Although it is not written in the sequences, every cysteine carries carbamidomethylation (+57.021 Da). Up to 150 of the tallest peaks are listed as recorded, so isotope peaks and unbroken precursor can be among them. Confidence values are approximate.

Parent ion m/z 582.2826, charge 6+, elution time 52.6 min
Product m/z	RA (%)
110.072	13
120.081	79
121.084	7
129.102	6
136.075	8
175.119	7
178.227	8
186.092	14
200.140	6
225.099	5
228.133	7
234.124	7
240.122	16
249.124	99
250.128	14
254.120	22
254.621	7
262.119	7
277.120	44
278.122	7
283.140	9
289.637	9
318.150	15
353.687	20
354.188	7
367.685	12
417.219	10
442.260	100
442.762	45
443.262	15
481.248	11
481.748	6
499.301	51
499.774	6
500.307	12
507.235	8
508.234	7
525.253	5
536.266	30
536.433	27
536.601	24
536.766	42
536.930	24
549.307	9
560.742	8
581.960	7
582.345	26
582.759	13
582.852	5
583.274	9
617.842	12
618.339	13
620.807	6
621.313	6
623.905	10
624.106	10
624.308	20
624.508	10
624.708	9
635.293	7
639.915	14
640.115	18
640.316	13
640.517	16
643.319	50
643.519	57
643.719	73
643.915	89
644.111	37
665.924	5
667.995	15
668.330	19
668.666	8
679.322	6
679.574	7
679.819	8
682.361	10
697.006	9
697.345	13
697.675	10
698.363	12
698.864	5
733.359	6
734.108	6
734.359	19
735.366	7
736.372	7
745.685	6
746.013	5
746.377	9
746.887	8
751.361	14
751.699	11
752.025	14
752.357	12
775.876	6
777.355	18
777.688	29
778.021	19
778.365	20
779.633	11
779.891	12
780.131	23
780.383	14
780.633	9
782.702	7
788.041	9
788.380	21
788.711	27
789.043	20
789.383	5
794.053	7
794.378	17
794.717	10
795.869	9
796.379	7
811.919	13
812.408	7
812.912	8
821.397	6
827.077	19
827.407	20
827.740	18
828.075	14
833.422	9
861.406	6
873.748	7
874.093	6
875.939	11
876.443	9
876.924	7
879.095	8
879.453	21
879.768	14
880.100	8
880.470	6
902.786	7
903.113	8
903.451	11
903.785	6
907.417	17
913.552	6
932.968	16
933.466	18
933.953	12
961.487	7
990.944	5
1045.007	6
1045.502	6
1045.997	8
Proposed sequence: FEPGQSHAGVVQYSHNQMQEHVDLRDPNIR (99%)
Modifications: none
Bonds covered: 19 of 29
Measured neutral mass: 3487.652 Da
Explained peaks: {"110.072": "immonium H", "120.081": "immonium F", "121.084": "immonium F iso1", "136.075": "immonium Y", "175.119": "y1", "228.133": "internal-AGV", "249.124": "a2", "250.128": "a2 iso1", "277.120": "b2", "278.122": "b2 iso1", "283.140": "internal-PGQ", "442.260": "y7++", "442.762": "y7++ iso1", "443.262": "y7++ iso2", "499.301": "y4", "499.774": "y8++", "500.307": "y4 iso1", "507.235": "internal-PGQSH", "536.266": "y28^6", "536.433": "y28^6 iso1", "536.601": "y28^6 iso2", "536.766": "y28^6 iso3", "549.307": "y9++", "617.842": "y10++", "618.339": "y10++ iso1", "667.995": "y16+++", "668.330": "y16+++ iso1", "668.666": "y16+++ iso2", "682.361": "y11++", "697.006": "y17+++", "697.345": "y17+++ iso1", "697.675": "y17+++ iso2", "746.377": "y12++", "751.361": "y18+++", "751.699": "y18+++ iso1", "794.053": "y19+++", "811.919": "y13++", "827.077": "y20+++", "827.407": "y20+++ iso1", "827.740": "y20+++ iso2", "828.075": "y20+++ iso3", "875.939": "y14++", "876.443": "y14++ iso1", "879.095": "y22+++", "902.786": "y23+++", "903.113": "y23+++ iso1", "903.451": "y23+++ iso2", "903.785": "y23+++ iso3", "932.968": "y15++", "933.466": "y15++ iso1", "1045.007": "y17++", "1045.502": "y17++ iso1", "1045.997": "y17++ iso2"}

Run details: Proteolysis: trypsin. Which instrument and fragmentation? Orbitrap Fusion Lumos and HCD.